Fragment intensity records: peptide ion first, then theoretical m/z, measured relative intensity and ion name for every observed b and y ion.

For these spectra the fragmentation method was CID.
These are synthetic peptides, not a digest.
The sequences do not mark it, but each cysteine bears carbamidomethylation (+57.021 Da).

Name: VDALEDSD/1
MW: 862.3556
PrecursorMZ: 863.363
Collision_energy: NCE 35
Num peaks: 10
286.140 7 b3
336.104 1 y3
399.224 12 b4
465.146 18 y4
528.266 38 b5
578.230 17 y5
643.293 56 b6
649.268 20 y6
730.325 100 b7
764.294 4 y7

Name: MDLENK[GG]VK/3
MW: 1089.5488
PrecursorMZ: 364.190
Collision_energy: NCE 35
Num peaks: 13
147.113 17 y1
246.181 24 y2
247.075 13 b2
301.685 5 y4++
360.159 2 b3
423.195 44 b6++
472.729 14 b7++
480.261 83 y7++
488.319 69 y3
489.201 100 b4
602.362 3 y4
603.244 3 b5
731.405 3 y5

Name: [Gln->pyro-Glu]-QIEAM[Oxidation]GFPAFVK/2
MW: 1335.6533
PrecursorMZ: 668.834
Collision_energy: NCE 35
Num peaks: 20
225.123 1 b2
246.181 5 y2
354.166 4 b3
393.250 6 y3
425.203 13 b4
456.736 1 y8++
464.287 1 y4
492.255 10 y9++
556.776 6 y10++
561.340 100 y5
572.238 30 b5
629.260 19 b6
708.408 6 y6
765.429 45 y7
776.328 61 b7
912.465 12 y8
944.418 3 b9
983.502 2 y9
1091.487 8 b10
1190.555 9 b11

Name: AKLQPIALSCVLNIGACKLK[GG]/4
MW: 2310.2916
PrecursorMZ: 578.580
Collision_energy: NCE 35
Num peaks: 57
200.139 3 b2
245.139 1 y5+++
261.156 10 y1
269.671 3 b5++
301.841 2 y7+++
313.223 3 b3
326.213 18 b6++
331.686 6 y4++
339.855 2 y8+++
361.732 14 b7++
367.205 15 y5++
374.240 5 y2
377.550 2 y9+++
395.716 15 y6++
410.573 5 y10+++
418.274 22 b8++
441.282 16 b4
452.258 14 y7++
461.790 21 b9++
463.916 16 y11+++
492.927 53 y12+++
502.335 11 y3
509.279 18 y8++
530.622 54 y13+++
538.335 9 b5
541.805 17 b10++
554.301 20 y14+++
565.821 66 y9++
591.339 20 b11++
591.995 7 y15+++
615.355 45 y10++
624.346 59 y16+++
646.694 7 b18+++
647.881 12 b12++
651.419 15 b6
662.365 21 y4
667.032 6 y17+++
684.388 5 b19+++
695.371 100 y11++
704.727 6 y18+++
704.903 22 b13++
722.456 28 b7
733.403 24 y5
738.887 72 y12++
747.425 5 y19+++
761.445 19 b14++
790.424 29 y6
795.429 21 y13++
825.474 3 b16++
830.947 69 y14++
835.540 16 b8
887.489 2 y15++
903.508 2 y7
905.489 2 b17++
922.572 3 b9
936.016 2 y16++
969.537 2 b18++

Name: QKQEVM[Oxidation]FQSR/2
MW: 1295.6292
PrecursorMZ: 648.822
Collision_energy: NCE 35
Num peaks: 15
257.161 17 b2
262.151 17 y2
385.219 17 b3
390.210 25 y3
520.745 17 y8++
537.278 42 y4
584.793 33 y9++
613.330 8 b5
684.313 67 y5
783.382 42 y6
907.434 17 b7
912.424 50 y7
1035.493 8 b8
1040.483 100 y8
1122.525 8 b9

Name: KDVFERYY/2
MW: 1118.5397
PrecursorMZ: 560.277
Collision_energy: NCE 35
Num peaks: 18
182.081 8 y1
244.129 14 b2
310.158 1 b5++
343.198 11 b3
345.145 6 y2
388.208 4 b6++
438.716 2 y6++
469.740 43 b7++
490.266 7 b4
496.230 1 y7++
501.246 20 y3
619.309 6 b5
630.288 25 y4
775.410 7 b6
777.357 61 y5
876.425 64 y6
938.473 9 b7
991.452 100 y7

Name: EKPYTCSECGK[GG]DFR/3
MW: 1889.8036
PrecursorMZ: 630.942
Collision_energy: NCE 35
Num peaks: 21
322.187 62 y2
368.690 3 y5++
437.214 5 y3
448.706 9 y6++
498.211 1 b8++
513.227 2 y7++
556.743 5 y8++
578.226 2 b9++
619.309 18 b5
636.758 1 y9++
679.352 2 y4
687.282 7 y10++
736.374 9 y5
768.814 4 y11++
785.319 24 b12++
817.340 100 y12++
858.853 1 b13++
881.388 1 y13++
896.404 7 y6
995.414 1 b8
1025.447 1 y7

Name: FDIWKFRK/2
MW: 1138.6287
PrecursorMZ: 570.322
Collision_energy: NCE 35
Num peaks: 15
263.103 13 b2
303.214 5 y2
376.187 10 b3
382.732 12 y5++
439.274 100 y6++
450.282 33 y3
497.269 29 b7++
562.266 65 b4
578.377 30 y4
690.361 2 b5
764.457 35 y5
837.429 3 b6
877.541 5 y6
992.568 4 y7
993.531 10 b7

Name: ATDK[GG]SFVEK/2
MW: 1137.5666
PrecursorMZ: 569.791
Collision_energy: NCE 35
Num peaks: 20
173.092 4 b2
261.650 2 y4++
276.155 20 y2
288.119 2 b3
305.166 1 y5++
375.224 18 y3
426.235 25 y6++
432.217 1 b7++
483.748 100 y7++
496.738 3 b8++
522.292 24 y4
530.257 39 b4
534.272 46 y8++
609.324 63 y5
617.289 12 b5
764.357 10 b6
851.462 24 y6
863.426 29 b7
966.489 40 y7
992.468 28 b8

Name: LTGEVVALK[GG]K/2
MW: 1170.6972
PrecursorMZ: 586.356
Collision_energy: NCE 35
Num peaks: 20
215.139 12 b2
272.160 1 b3
386.258 2 y6++
389.251 29 y2
401.203 15 b4
450.779 2 y7++
479.290 21 y8++
500.271 22 b5
502.335 36 y3
529.814 32 y9++
573.372 77 y4
599.340 9 b6
670.377 12 b7
672.440 100 y5
771.509 44 y6
783.461 10 b8
900.551 5 y7
957.573 49 y8
1025.599 15 b9
1058.620 4 y9